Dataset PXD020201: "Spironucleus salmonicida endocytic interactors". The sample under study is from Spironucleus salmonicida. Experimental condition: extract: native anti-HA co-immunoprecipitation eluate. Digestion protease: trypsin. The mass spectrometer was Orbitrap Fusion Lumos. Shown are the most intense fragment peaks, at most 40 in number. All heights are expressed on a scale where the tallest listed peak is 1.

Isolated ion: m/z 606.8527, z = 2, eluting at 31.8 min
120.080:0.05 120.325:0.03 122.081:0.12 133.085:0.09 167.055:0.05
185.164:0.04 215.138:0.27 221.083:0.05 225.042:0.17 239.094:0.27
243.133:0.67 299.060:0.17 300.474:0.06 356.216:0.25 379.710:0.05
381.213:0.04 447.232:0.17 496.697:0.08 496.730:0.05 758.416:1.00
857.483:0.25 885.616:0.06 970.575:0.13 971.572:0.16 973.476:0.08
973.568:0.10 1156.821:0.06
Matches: {"LEIVPTIWNK": 0.90}
Mass error: -0.5 ppm | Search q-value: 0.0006 | Protein match: Dynein heavy chain (SS50377_11139, V6M597) | Protein's organism: Spironucleus salmonicida | Measured neutral mass: 1211.691 Da | Order not fixed by the main ion series: L1-E2, P5-I7, W8-K10
Marked peaks: a2 at 215.14, b2 at 243.13, b3 at 356.22, y6^2 at 379.71, y3 at 447.23, y6 at 758.42, y7 at 857.48, y8 at 970.58, y8 iso1 at 971.57